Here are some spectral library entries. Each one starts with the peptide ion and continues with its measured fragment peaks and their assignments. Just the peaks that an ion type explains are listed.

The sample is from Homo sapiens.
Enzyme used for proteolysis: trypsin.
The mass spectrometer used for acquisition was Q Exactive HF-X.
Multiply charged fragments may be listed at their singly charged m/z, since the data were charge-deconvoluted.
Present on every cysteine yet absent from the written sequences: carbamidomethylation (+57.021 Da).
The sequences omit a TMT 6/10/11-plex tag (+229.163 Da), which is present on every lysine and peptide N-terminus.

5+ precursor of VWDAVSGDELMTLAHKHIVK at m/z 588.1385
-----
(1636.017, 380) y10
(1504.977, 341) y9
(1486.968, 35) y9-H2O
(1403.926, 167) y8
(1290.844, 308) y7
(1219.807, 321) y6
(1082.748, 245) y5
(887.484, 25) b6
(800.453, 97) b5
(772.459, 24) a5
(725.489, 235) y4
(701.384, 771) b4
(673.389, 43) a4
(630.347, 999) b3
(566.362, 54) AHK internal
(515.320, 69) b2
(495.325, 33) HK internal
(475.345, 328) y2
(389.131, 101) SGDE internal
(376.277, 205) y1
(358.162, 40) DEL internal
(346.180, 23) LMT internal
(329.240, 172) b1
(328.169, 33) LMT-H2O internal
(302.099, 70) GDE internal
(301.245, 78) a1
(260.089, 197) SGD internal
(245.078, 103) DE internal
(243.135, 33) EL internal
(230.171, 346) whole tag
(217.083, 29) DE-CO internal
(215.140, 37) TL internal
(173.056, 60) GD internal
(145.061, 104) SG internal
(117.066, 37) SG-CO internal
(110.071, 84) Imm-H
(102.055, 39) Imm-E
-----
Confidence in the match: almost certain, 99%

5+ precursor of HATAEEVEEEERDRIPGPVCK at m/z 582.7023
-----
(2371.183, 712) y18
(2300.146, 807) y17
(2282.134, 377) y17-H2O
(2178.067, 148) b17
(2171.102, 856) y16
(2153.090, 335) y16-H2O
(2042.058, 748) y15
(1942.990, 588) y14
(1924.974, 131) y14-H2O
(1813.947, 307) y13
(1684.905, 151) y12
(1555.861, 256) y11
(1426.818, 174) y10
(1155.690, 224) y8
(886.504, 386) y6
(868.439, 103) b6
(739.395, 177) b5
(732.430, 98) y4
(610.353, 242) b4
(592.342, 210) b4-H2O
(539.315, 624) b3
(536.307, 376) y2
(521.305, 934) b3-H2O
(511.320, 103) a3
(438.267, 378) b2
(376.277, 246) y1
(367.230, 966) b1
(339.235, 149) a1
(259.093, 114) EE internal
(230.171, 999) whole tag
(219.637, 169) b2++
(201.088, 116) AE internal
(184.119, 232) b1++
(173.093, 176) AT internal
(155.082, 86) PG internal
(145.097, 96) AT-CO internal
(110.071, 108) Imm-H
(102.055, 246) Imm-E
-----
Confidence in the match: almost certain, 99%

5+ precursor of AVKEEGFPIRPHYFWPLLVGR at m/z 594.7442
-----
(1820.062, 999) b12
(1792.068, 434) a12
(1683.004, 60) b11
(1585.950, 109) b10
(1568.923, 68) b10-NH3
(1219.712, 213) b7
(1191.717, 124) a7
(1072.643, 223) b6
(1015.621, 117) b5
(757.535, 45) b3
(654.431, 749) y6
(557.378, 265) y5
(444.294, 482) y4
(443.793, 55) b4++
(331.210, 184) y3
(324.229, 104) PLL internal
(314.183, 60) y3-NH3
(301.208, 44) b1
(235.119, 51) PH internal
(232.141, 82) y2
(230.171, 221) whole tag
(215.114, 89) y2-NH3
(211.145, 177) PI internal
(183.150, 186) PI-CO internal
(175.119, 177) y1
(159.092, 730) Imm-W
(158.093, 71) y1-NH3
(136.076, 424) Imm-Y
(120.081, 428) Imm-F
(110.071, 106) Imm-H
-----
Confidence in the match: almost certain, 99%

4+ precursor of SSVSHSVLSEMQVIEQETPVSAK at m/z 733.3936
-----
(1600.824, 198) b13
(1501.756, 689) b12
(1473.761, 78) a12
(1373.698, 367) b11
(1242.656, 731) b10
(1224.646, 626) b10-H2O
(1214.661, 66) a10
(1113.614, 174) b9
(1095.603, 252) b9-H2O
(1026.581, 519) b8
(913.496, 426) b7
(895.486, 391) b7-H2O
(885.501, 102) a7
(831.516, 127) y6
(814.428, 548) b6
(796.417, 370) b6-H2O
(786.433, 67) a6
(730.469, 844) y5
(727.396, 213) b5
(633.415, 164) y4
(590.336, 137) b4
(534.347, 710) y3
(503.305, 66) b3
(447.314, 244) y2
(376.277, 354) y1
(260.105, 101) MQ internal
(258.109, 160) EQ internal
(243.135, 79) IE internal
(240.099, 196) EQ-H2O internal
(230.171, 454) whole tag
(215.140, 70) IE-CO internal
(197.129, 133) PV internal
(169.134, 323) PV-CO internal
(110.072, 999) Imm-H
(104.053, 97) Imm-M
(102.055, 128) Imm-E
(101.071, 178) Imm-Q
-----
Confidence in the match: almost certain, 99%

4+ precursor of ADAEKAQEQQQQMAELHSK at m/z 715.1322
-----
(2145.073, 104) b15
(2128.048, 34) b15-NH3
(2016.028, 112) b14
(1944.990, 147) b13
(1927.968, 52) b13-NH3
(1813.950, 508) b12
(1796.929, 127) b12-NH3
(1785.957, 83) a12
(1685.891, 483) b11
(1668.871, 81) b11-NH3
(1657.898, 141) a11
(1557.832, 676) b10
(1539.813, 90) b10-H2O
(1529.840, 136) a10
(1429.770, 787) b9
(1412.754, 64) b9-NH3
(1401.778, 148) a9
(1301.714, 826) b8
(1284.689, 91) b8-NH3
(1273.719, 136) a8
(1172.671, 633) b7
(1144.675, 95) a7
(1044.613, 396) b6
(1044.575, 81) y7
(1016.618, 57) a6
(973.576, 447) b5
(945.581, 83) a5
(913.534, 132) y6
(842.496, 132) y5
(824.485, 37) y5-H2O
(713.453, 279) y4
(695.442, 47) y4-H2O
(616.316, 77) b4
(600.369, 919) y3
(582.358, 203) y3-H2O
(463.309, 999) y2
(445.299, 44) y2-H2O
(416.236, 217) b2
(385.184, 49) QQQ internal
(376.277, 320) y1
(301.208, 59) b1
(258.109, 70) QE internal
(257.125, 147) QQ internal
(251.151, 60) LH internal
(240.099, 210) QE-H2O internal
(230.171, 436) whole tag
(225.099, 52) HS internal
(203.086, 35) MA internal
(201.088, 50) AE internal
(110.072, 532) Imm-H
(104.053, 65) Imm-M
(102.055, 82) Imm-E
(101.071, 220) Imm-Q
-----
Confidence in the match: almost certain, 99%